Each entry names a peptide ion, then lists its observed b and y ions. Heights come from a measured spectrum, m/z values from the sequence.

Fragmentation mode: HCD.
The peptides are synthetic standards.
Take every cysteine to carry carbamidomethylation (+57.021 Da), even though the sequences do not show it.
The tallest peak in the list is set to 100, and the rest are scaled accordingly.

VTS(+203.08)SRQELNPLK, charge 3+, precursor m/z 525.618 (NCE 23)
(738.389) 64.0 (y11²⁺)
(687.865) 100.0 (y10²⁺)
(584.377) 14.0 (y5)
(542.809) 14.0 (y9²⁺)
(357.250) 39.0 (y3)
(201.123) 30.0 (b2)
(147.113) 13.0 (y1)

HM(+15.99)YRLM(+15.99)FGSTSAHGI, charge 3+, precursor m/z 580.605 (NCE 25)
(801.874) 50.0 (y14²⁺)
(776.345) 8.3 (b13²⁺)
(729.353) 16.7 (y8)
(728.356) 58.4 (y13²⁺)
(707.816) 100.0 (b12²⁺)
(672.297) 25.0 (b11²⁺)
(326.182) 41.7 (y3)
(285.102) 16.7 (b2)
(189.123) 16.7 (y2)

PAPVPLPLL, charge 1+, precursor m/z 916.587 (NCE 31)
(819.534) 3.0 (y8)
(785.492) 4.0 (b8)
(748.497) 16.0 (y7)
(672.408) 2.0 (b7)
(651.444) 2.0 (y6)
(575.355) 29.0 (b6)
(552.376) 56.0 (y5)
(462.271) 11.0 (b5)
(455.323) 5.0 (y4)
(365.218) 38.0 (b4)
(342.239) 100.0 (y3)
(266.150) 23.0 (b3)
(245.186) 3.0 (y2)
(169.097) 13.0 (b2)

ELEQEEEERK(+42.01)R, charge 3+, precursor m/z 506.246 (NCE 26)
(694.344) 7.0 (y10²⁺)
(637.802) 100.0 (y9²⁺)
(573.281) 77.0 (y8²⁺)
(509.252) 70.0 (y7²⁺)
(444.730) 30.0 (y6²⁺)
(380.209) 11.0 (y5²⁺)
(372.177) 1.0 (b3)
(315.688) 6.0 (y4²⁺)
(251.166) 1.0 (y3²⁺)
(243.134) 6.0 (b2)

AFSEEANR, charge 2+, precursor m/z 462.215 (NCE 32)
(852.385) 3.0 (y7)
(705.316) 100.0 (y6)
(618.284) 19.0 (y5)
(489.242) 26.0 (y4)
(360.199) 14.0 (y3)
(306.145) 2.0 (b3)
(289.162) 3.0 (y2)
(219.113) 13.0 (b2)
(175.119) 11.0 (y1)

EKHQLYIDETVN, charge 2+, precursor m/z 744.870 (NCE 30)
(1257.611) 48.4 (b10)
(1156.563) 42.2 (b9)
(1027.521) 15.6 (b8)
(912.494) 50.0 (b7)
(799.410) 46.9 (b6)
(678.843) 34.4 (b11²⁺)
(636.346) 42.2 (b5)
(629.309) 100.0 (b10²⁺)
(578.785) 32.8 (b9²⁺)
(523.262) 20.3 (b4)
(514.264) 46.9 (b8²⁺)
(456.751) 10.9 (b7²⁺)
(333.177) 18.8 (y3)
(258.145) 15.6 (b2)
(232.129) 60.9 (y2)
(133.061) 95.3 (y1)

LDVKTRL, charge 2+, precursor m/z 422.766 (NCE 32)
(731.441) 56.0 (y6)
(713.430) 3.0 (b6)
(616.414) 65.0 (y5)
(517.346) 100.0 (y4)
(389.251) 58.0 (y3)
(366.224) 59.0 (y6²⁺)
(357.219) 8.0 (b6²⁺)
(328.187) 2.0 (b3)
(308.711) 55.0 (y5²⁺)
(288.203) 4.0 (y2)
(259.176) 12.0 (y4²⁺)
(229.118) 36.0 (b2)

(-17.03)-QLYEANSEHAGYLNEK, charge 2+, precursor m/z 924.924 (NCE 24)
(1702.734) 24.0 (b15)
(1573.692) 19.0 (b14)
(1459.649) 46.0 (b13)
(1346.565) 38.0 (b12)
(1332.618) 37.0 (y12)
(1261.581) 60.0 (y11)
(1183.501) 20.0 (b11)
(1147.538) 60.0 (y10)
(1126.480) 47.0 (b10)
(1060.506) 35.0 (y9)
(1055.443) 57.0 (b9)
(931.463) 99.0 (y8)
(851.871) 11.0 (b15²⁺)
(812.866) 54.0 (y14²⁺)
(794.404) 74.0 (y7)
(789.341) 26.0 (b7)
(731.334) 55.0 (y13²⁺)
(723.367) 77.0 (y6)
(702.309) 14.0 (b6)
(666.813) 100.0 (y12²⁺)
(666.346) 16.0 (y5)
(631.294) 32.0 (y11²⁺)
(588.266) 41.0 (b5)
(574.273) 11.0 (y10²⁺)
(517.229) 71.0 (b4)
(503.282) 52.0 (y4)
(466.235) 5.0 (y8²⁺)
(390.198) 65.0 (y3)
(388.187) 51.0 (b3)
(276.155) 27.0 (y2)
(147.113) 28.0 (y1)

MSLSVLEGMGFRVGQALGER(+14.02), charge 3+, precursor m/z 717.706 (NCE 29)
(1010.536) 31.0 (y19²⁺)
(967.020) 30.0 (y18²⁺)
(910.478) 72.0 (y17²⁺)
(866.962) 38.0 (y16²⁺)
(843.468) 1.0 (y8)
(817.412) 100.0 (b8)
(760.886) 50.0 (y14²⁺)
(744.400) 3.0 (y7)
(696.364) 47.0 (y13²⁺)
(667.854) 7.0 (y12²⁺)
(602.333) 10.0 (y11²⁺)
(573.823) 3.0 (y10²⁺)
(518.264) 3.0 (b5)
(419.196) 6.0 (b4)
(332.164) 5.0 (b3)
(219.080) 10.0 (b2)
(189.135) 3.0 (y1)

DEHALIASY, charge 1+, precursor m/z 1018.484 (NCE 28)
(837.410) 8.0 (b8)
(774.414) 4.0 (y7)
(750.378) 26.0 (b7)
(679.341) 50.0 (b6)
(566.257) 100.0 (b5)
(453.173) 82.0 (b4)
(382.136) 30.0 (b3)